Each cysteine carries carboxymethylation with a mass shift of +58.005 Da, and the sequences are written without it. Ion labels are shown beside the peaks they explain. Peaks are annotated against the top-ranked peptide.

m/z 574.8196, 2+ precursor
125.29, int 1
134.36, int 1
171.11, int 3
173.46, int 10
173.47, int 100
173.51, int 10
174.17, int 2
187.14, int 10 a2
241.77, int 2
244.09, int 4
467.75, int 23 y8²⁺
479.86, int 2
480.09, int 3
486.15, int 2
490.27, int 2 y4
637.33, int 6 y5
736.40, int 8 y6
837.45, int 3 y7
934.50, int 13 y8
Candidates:
#1 TLPTVFESVR, 99%
Mods: none; Calculated monoisotopic mass: 1147.6237 Da; Intensity explained: 32%; Backbone bonds with an ion: 5 of 9; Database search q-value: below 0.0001; Order taken from the database: T1-L2, E7-R10

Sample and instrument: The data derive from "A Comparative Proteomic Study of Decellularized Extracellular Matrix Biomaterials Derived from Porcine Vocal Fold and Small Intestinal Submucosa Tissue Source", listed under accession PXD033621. The analysed material came from Sus scrofa. Peptides were produced with trypsin as the protease. The instrument in this experiment was Orbitrap Fusion.